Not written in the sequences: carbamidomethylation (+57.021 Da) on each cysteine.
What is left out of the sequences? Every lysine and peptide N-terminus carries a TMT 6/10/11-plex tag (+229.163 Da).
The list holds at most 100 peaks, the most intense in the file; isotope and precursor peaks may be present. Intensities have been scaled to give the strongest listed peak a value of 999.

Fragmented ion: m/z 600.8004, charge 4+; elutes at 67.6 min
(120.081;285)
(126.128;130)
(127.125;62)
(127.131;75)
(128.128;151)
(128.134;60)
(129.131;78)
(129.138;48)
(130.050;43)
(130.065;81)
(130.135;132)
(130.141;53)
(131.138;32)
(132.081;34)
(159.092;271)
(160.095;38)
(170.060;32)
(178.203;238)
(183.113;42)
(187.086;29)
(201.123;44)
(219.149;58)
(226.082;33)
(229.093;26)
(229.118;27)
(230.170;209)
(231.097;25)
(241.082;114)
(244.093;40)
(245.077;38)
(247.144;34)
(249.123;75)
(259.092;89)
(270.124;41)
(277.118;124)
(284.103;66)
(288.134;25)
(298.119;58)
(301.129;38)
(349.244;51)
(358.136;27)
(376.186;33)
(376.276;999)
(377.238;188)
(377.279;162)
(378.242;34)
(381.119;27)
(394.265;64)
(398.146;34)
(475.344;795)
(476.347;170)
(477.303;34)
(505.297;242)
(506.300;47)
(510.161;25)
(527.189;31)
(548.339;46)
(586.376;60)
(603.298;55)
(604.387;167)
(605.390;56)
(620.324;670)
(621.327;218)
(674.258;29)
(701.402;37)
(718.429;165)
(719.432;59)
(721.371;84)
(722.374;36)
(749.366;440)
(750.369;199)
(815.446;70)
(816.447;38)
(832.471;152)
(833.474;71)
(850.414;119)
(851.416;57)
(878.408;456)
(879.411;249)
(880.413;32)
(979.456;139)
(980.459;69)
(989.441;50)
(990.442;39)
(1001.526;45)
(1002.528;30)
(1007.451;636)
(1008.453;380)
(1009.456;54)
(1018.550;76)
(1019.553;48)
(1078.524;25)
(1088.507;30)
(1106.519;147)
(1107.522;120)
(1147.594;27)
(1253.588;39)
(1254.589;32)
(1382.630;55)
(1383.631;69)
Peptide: FQDEEEVFEWNNEVK (confidence 0.99)
Modified residues: only the fixed ones | Chemical formula: C103[13C]8H160N22[15N]2O35 | Monoisotopic mass: 2399.1687 Da | Precursor error: +1.6 ppm | Bonds covered: 14 of 14 | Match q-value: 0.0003 | From protein: Alpha-aminoadipic semialdehyde dehydrogenase (Aldh7a1, Q9DBF1) | Neutral mass: 2399.172 Da
Fragment matches: F immonium at 120.08, reporter ion at 126.13, reporter ion at 127.13, reporter ion at 127.13, reporter ion at 128.13, reporter ion at 128.13, reporter ion at 129.13, reporter ion at 129.14, reporter ion at 130.14, reporter ion at 130.14, reporter ion at 131.14, W immonium at 159.09, W immonium M+1 at 160.10, int(EV-CO) at 201.12, int(VF-CO) at 219.15, int(NN) at 229.09, int(EV) at 229.12, cleaved tag at 230.17, int(EE-CO) at 231.10, int(EE-H2O) at 241.08, int(QD) at 244.09, int(DE) at 245.08, int(VF) at 247.14, int(FE-CO) at 249.12, int(EE) at 259.09, int(FE) at 277.12, int(WN) at 301.13, a1 at 349.24, int(NNE) at 358.14, int(EVF) at 376.19, y1 at 376.28, b1 at 377.24, y1 M+1 at 377.28, b1 M+1 at 378.24, y2 at 475.34, y2 M+1 at 476.35, a2 at 477.30, b2 at 505.30, b2 M+1 at 506.30, y3-H2O at 586.38, b3-NH3 at 603.30, y3 at 604.39, y3 M+1 at 605.39, b3 at 620.32, b3 M+1 at 621.33, y4-NH3 at 701.40, y4 at 718.43, y4 M+1 at 719.43, a4 at 721.37, a4 M+1 at 722.37, b4 at 749.37, b4 M+1 at 750.37, y5-NH3 at 815.45, y5-NH3 M+1 at 816.45, y5 at 832.47, y5 M+1 at 833.47, a5 at 850.41, a5 M+1 at 851.42, b5 at 878.41, b5 M+1 at 879.41, b5 M+2 at 880.41, a6 at 979.46, a6 M+1 at 980.46, b6-H2O at 989.44, b6-H2O M+1 at 990.44, y6-NH3 at 1001.53, y6-NH3 M+1 at 1002.53, b6 at 1007.45, b6 M+1 at 1008.45, b6 M+2 at 1009.46, y6 at 1018.55, y6 M+1 at 1019.55, a7 at 1078.52, b7-H2O at 1088.51, b7 at 1106.52, b7 M+1 at 1107.52, y7 at 1147.59, b8 at 1253.59, b8 M+1 at 1254.59, b9 at 1382.63, b9 M+1 at 1383.63

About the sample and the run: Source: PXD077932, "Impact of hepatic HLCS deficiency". Sample origin: Mus musculus. Experimental condition: run type: fraction series; material: liver; genotype: Hlcs floxed; time: 24 h fasted; tmt mix: eGFP-injected control and iCre-injected Hlcs liver knockout; fraction: 18. The proteins had been digested by trypsin. How were the spectra acquired? On Orbitrap Fusion Lumos, using HCD.